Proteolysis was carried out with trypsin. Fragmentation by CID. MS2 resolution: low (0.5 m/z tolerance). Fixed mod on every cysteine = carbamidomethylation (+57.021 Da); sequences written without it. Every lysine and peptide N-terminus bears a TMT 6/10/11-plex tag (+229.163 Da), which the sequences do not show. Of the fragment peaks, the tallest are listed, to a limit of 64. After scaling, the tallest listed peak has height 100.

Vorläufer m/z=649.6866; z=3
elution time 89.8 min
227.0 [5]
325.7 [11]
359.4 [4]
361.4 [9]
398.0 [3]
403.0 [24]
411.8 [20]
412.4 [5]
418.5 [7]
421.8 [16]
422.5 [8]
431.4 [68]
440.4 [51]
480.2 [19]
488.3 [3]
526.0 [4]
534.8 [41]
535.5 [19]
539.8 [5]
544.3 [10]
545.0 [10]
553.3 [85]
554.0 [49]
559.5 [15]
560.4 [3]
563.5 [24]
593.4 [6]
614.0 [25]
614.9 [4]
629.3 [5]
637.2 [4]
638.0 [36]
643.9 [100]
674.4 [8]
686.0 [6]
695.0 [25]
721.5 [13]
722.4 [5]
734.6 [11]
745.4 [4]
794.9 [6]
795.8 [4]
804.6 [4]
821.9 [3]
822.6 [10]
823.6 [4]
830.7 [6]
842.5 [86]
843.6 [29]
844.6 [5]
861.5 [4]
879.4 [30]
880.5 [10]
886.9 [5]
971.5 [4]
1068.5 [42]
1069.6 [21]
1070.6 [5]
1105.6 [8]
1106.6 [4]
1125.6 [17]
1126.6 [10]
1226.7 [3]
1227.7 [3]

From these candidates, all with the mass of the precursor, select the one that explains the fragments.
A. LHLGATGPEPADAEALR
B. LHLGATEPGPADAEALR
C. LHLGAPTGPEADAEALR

A
The b and y ion matches total 31 for A, 26 for B and 19 for C.

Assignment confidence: confident
Fragment annotation: p-H2O^3 643.9; y8 842.5; b9^2 553.3; b7^2 440.4; y10 1068.5; y10^2 534.8; b7 879.4; y8 13C 843.6; b12^2 695.0; y12^2 614.0; y11^2 563.5; y10 13C 1069.6; b6^2 411.8; y11 1125.6; y8^2 421.8; y5 559.5; b5 721.5; b4^2 325.7; y15^2 734.6; b9-H2O^2 544.3; b7 13C 880.5; y11 13C 1126.6; b6 822.6; b5^2 361.4; b9 1105.6; y6 674.4; b15^2 830.7; b12-H2O^2 686.0; b3 593.4; b5 13C 722.4; b16^2 886.9; y7 745.4; b6-H2O 804.6; b7-H2O 861.5; b9 13C 1106.6; y9 971.5; b6 13C 823.6; y3 359.4; y4 488.3; y12 1226.7; y12 13C 1227.7; y5 13C 560.4